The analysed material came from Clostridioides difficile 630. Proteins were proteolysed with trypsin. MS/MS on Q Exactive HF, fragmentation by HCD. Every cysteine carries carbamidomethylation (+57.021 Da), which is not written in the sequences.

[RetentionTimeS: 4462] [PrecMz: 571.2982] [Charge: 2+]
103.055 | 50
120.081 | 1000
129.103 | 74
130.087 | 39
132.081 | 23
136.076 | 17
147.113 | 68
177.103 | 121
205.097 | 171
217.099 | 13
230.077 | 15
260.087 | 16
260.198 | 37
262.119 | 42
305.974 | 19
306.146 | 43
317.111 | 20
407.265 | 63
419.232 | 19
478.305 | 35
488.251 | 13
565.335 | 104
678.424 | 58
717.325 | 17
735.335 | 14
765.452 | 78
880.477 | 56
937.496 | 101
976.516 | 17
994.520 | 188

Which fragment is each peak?
imm F 120.081 | y(10) 994.520 | b(2) 205.097 | a(2) 177.103 | y(5) 565.335 | y(9) 937.496 | y(7) 765.452 | y(1)-H2O 129.103 | y(1) 147.113 | y(3) 407.265 | y(6) 678.424 | y(8) 880.477 | SAF internal 306.146 | b(3) 262.119 | y(1)-NH3 130.087 | y(2) 260.198 | y(4) 478.305 | GGN[+0.9840]S internal 317.111 | ISAF internal 419.232 | y(10)-H2O 976.516 | b(8)-H2O 717.325 | GN[+0.9840]S internal 260.087 | GGN[+0.9840] internal 230.077 | b(8) 735.335

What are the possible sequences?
{"FGGN[+0.9840]SISAFIK": "99%"}

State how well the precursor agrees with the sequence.
m/z (calc) = 571.2980; error = +0.3 ppm.

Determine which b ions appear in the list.
b2, b3 and b8.

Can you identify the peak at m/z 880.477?
The annotation at m/z 880.477 is y(8), which stands for the last 8 residues (NSISAFIK), charge 1+.